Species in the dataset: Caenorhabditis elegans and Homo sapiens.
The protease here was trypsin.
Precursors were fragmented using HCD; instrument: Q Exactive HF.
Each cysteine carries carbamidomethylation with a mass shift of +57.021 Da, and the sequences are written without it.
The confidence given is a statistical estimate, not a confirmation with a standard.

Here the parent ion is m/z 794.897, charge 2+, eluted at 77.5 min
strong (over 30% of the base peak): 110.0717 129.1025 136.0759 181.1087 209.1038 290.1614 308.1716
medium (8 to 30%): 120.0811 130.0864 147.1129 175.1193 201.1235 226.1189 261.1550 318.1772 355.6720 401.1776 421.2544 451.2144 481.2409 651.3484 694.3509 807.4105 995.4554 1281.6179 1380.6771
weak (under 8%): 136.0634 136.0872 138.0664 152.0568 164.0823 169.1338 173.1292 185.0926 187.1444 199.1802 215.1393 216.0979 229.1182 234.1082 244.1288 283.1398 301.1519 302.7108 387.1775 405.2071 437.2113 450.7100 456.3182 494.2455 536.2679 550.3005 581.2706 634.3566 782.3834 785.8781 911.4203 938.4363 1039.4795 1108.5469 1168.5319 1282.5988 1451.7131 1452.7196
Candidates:
1. HAVLEQEMGLYGNK 0.99
Mods: none
Molecular formula: C69H109N19O22S
Monoisotopic mass: 1587.7715 Da
Backbone bonds with an ion: 13 of 13
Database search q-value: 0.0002
Source protein: Spectrin beta chain (sma-1, G5EFW3)
Protein positions: 1599-1612
Fragment annotation: b2 at 209.1038, imm(H) at 110.0717, a2 at 181.1087, b3-H2O at 290.1614, b3 at 308.1716, y1-H2O at 129.1025, imm(Y) at 136.0759, y1 at 147.1129, y4 at 481.2409, y3 at 318.1772, y12 at 1380.6771, y2 at 261.1550, y11 at 1281.6179, b4 at 421.2544, b9 at 995.4554, y6 at 651.3484, y1-NH3 at 130.0864, b7 at 807.4105, y10 at 1168.5319, y7 at 782.3834, b5 at 550.3005, b10 at 1108.5469, y2-NH3 at 244.1288, y8 at 911.4203, y9 at 1039.4795, precursor-H2O²⁺ at 785.8781, y13 13C at 1452.7196, y13 at 1451.7131, b8 at 938.4363, y3-NH3 at 301.1519